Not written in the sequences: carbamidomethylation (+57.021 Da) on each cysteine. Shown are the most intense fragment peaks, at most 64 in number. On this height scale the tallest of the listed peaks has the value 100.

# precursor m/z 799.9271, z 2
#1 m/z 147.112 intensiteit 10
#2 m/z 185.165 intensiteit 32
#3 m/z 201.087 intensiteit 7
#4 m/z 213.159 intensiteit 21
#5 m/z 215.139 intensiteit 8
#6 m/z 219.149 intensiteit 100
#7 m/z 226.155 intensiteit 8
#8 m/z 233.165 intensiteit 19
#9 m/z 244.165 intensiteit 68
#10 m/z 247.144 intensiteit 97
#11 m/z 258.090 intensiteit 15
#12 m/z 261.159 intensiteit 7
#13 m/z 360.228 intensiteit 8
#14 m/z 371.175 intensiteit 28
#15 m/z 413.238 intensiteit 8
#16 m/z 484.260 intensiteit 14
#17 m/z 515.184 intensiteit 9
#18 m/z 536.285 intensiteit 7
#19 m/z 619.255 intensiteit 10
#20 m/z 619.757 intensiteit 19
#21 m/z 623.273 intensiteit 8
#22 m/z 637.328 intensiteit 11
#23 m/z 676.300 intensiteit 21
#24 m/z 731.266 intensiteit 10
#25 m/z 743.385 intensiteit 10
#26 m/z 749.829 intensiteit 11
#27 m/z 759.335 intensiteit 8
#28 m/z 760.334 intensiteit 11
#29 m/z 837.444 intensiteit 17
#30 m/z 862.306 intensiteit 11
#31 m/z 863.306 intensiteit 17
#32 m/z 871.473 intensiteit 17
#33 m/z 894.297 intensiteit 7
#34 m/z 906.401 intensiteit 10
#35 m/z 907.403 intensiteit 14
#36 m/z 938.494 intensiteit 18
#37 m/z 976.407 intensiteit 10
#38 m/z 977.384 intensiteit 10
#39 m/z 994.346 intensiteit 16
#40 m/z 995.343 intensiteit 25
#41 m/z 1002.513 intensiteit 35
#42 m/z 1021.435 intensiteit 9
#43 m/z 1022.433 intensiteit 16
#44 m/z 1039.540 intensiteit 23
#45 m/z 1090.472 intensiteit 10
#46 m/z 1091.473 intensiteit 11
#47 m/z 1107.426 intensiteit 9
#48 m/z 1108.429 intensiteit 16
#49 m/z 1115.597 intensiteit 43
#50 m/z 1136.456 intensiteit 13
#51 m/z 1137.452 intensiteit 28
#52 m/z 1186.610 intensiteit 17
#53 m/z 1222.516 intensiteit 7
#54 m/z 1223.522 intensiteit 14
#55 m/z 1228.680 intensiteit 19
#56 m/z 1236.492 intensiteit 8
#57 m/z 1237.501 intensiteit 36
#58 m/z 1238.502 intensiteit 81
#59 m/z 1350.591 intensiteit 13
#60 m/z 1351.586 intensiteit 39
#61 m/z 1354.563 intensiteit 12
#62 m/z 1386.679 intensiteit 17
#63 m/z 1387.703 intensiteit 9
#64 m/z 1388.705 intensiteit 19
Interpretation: LPCILMNNVQQLR - very likely, 90%
PTMs: only the fixed ones
Calculated mass: 1597.8433 Da
Error: -2.3 ppm
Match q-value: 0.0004
Organism: Homo sapiens
Residues the ladder does not order: N7-R13
Peak assignments: b3 = 371.175, b4 = 484.260, y12^2 = 743.385, y7 = 871.473, y8 = 1002.513, y9 = 1115.597, y10 = 1228.680, y11 = 1388.705

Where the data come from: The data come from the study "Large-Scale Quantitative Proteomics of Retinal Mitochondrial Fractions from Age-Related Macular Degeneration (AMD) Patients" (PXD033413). The sample material stems from Homo sapiens. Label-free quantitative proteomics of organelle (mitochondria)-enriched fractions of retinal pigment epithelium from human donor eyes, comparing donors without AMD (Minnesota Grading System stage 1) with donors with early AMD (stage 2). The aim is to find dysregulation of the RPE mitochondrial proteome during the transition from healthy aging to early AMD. Recorded for this sample: material: retinal pigment epithelium, organelle-enriched fraction; clinical group: no AMD (Minnesota Grading System stage 1). For digestion, trypsin was used. The mass spectrometer used for acquisition was Orbitrap Fusion Lumos.